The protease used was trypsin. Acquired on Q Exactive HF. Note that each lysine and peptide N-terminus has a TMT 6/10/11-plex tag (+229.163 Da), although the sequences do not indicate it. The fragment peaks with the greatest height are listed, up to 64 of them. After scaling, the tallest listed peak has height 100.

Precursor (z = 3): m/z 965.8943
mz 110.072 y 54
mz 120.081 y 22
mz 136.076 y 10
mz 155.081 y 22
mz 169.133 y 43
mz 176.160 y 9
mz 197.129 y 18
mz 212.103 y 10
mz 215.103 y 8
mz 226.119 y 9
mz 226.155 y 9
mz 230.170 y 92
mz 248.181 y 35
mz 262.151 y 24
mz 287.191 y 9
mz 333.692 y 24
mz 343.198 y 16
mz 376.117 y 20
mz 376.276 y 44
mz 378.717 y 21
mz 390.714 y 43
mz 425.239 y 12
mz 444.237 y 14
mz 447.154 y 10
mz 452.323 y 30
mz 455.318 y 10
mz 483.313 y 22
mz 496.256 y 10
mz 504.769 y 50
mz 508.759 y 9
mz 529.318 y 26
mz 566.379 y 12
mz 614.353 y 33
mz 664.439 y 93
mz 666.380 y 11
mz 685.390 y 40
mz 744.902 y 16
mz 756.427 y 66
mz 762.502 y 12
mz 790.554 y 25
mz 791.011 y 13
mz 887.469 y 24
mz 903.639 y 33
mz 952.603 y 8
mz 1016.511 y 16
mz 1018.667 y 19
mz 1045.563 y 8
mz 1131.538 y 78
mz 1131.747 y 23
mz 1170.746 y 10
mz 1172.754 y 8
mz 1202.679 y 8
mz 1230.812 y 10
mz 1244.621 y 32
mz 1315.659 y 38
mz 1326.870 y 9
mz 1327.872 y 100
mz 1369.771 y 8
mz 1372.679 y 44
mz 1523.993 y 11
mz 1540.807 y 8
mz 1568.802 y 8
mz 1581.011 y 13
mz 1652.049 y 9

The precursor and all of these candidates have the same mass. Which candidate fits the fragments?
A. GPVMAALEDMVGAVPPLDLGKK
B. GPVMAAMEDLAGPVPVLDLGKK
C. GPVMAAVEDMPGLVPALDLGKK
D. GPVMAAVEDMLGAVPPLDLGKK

Best fit: B
Match counts for b and y ions: 14 for A, 27 for B, 12 for C and 12 for D.

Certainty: secure, 99%
Peak annotations:
internal-GP: 155.08
internal-PV-CO: 169.13
internal-PV: 197.13
internal-AGP: 226.12
tag ion: 230.17
b(1): 287.19
internal-MED: 376.12
y(1): 376.28
internal-PVLD: 425.24
internal-AMED: 447.15
y(4)^2+: 452.32
a(3): 455.32
b(3): 483.31
y(6)^2+: 566.38
b(4): 614.35
y(8)^2+: 664.44
b(5): 685.39
b(6): 756.43
y(10)^2+: 762.50
y(3): 790.55
y(11)^2+: 791.01
b(7): 887.47
y(4): 903.64
b(8): 1016.51
y(5): 1018.67
b(9): 1131.54
y(6): 1131.75
y(7): 1230.81
b(10): 1244.62
b(11): 1315.66
y(8): 1327.87
b(12): 1372.68
y(10): 1523.99
a(14): 1540.81
b(14): 1568.80
y(11): 1581.01
y(12): 1652.05